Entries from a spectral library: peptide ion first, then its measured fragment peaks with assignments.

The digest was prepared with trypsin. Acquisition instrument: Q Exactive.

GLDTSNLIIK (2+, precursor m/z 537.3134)
120.081|340 129.102|239[y1-H2O+]
130.086|93[y1-NH3+] 136.076|62
143.118|1000[a2+] 144.065|28
147.113|140[y1+] 157.133|27
171.077|34 171.113|241[b2+]
173.129|103 175.119|44
183.113|41 186.091|34
187.108|38 189.087|54
199.180|48 200.139|33
201.123|138 202.082|64
215.140|39 216.357|30
217.082|89 217.118|37
227.175|29 228.135|64
229.118|50 240.133|34
249.124|109 260.197|137[y2+]
277.119|47 286.141|69[b3+]
299.062|35 300.155|30
303.130|44[TSN internal] 315.166|121[SNL internal]
341.220|37[NLI internal] 373.281|77[y3+]
388.220|31 400.144|55
416.214|90[TSNL internal] 418.157|65[DTSN internal]
428.252|58[SNLI internal] 466.276|41
486.218|32 486.363|31[y4+]
496.198|26 503.245|38
513.226|69 514.214|57
529.297|31 530.284|42
531.240|205 599.308|38
600.412|32[y5+] 626.314|41
627.303|33 644.322|56
658.380|65 687.442|85[y6+]
788.486|80[y7+] 885.507|40[y8-H2O+]
903.515|116[y8+] 1017.473|31
Confidence: 0.99